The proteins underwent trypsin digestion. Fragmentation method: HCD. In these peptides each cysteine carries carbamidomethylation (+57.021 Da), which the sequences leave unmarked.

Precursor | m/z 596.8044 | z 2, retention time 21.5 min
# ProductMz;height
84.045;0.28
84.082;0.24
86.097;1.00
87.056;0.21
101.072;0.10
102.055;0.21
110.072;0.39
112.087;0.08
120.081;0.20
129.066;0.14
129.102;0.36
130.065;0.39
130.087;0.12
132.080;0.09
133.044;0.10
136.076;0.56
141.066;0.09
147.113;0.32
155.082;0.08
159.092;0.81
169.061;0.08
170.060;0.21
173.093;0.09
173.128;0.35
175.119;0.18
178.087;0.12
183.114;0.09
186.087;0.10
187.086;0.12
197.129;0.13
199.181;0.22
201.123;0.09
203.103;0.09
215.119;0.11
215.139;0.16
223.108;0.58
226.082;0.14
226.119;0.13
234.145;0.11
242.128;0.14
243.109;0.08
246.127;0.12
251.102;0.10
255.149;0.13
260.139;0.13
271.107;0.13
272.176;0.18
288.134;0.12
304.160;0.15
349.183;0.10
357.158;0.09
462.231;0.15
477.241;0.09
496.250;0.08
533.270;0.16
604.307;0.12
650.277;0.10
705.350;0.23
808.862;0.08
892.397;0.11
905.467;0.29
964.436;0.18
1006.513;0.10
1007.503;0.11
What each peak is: y1 = 147.11 | y2 = 234.15 | y4 = 462.23 | y5 = 533.27 | y6 = 604.31 | y7 = 705.35 | y9 = 905.47 | y10 = 1006.51 | b2 = 288.13 | y1-H2O = 129.10 | y1-NH3 = 130.09 | b3-H2O = 357.16 | a2 = 260.14 | imm. K-NH3 = 84.08 | imm. L/I = 86.10 | imm. N = 87.06 | imm. W = 159.09
Sequences that fit:
1) WTSLTAANNSK | confident, 99%
Mods: none; Mass error: +4.9 ppm; Matched intensity: 38%; Bonds covered: 8 of 10; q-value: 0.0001